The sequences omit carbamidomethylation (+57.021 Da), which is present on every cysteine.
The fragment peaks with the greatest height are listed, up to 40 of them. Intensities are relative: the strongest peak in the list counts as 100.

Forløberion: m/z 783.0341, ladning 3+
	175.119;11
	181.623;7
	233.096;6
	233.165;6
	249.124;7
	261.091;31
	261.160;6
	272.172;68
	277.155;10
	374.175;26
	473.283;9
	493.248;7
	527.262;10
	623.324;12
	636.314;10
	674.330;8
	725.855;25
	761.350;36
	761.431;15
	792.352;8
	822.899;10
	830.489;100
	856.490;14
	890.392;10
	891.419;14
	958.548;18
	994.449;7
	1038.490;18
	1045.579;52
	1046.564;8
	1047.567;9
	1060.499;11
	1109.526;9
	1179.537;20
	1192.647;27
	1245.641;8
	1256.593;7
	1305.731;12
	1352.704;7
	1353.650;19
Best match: LYVTYFGGDEAAGLEPDLECK, 60%
Measured neutral mass: 2346.080 Da
Explained peaks:
761.350 y6
890.392 y7
1060.499 y9
277.155 b2
Likely also present: GGPPFAFVEFEDPR (2+), giving y1 175.119, y2 272.172, b6 527.262, b7 674.330, y6 792.352, y7 891.419, y8 1038.490, y9 1109.526, y10 1256.593, y11 1353.650

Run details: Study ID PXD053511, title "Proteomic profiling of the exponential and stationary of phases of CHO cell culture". The sample was sourced from Cricetulus griseus. Sample conditions: strain: CHO-K1GS (non-antibody producing); material: cell pellet; medium: CD FortiCHO with 4 mM L-glutamine; treatment: cycloheximide before harvest; dose: 100 µg/ml for 5 min; time: 96 h (exponential phase). Digestion of the proteins employed trypsin. Acquisition details: instrument Orbitrap Eclipse, fragmentation HCD.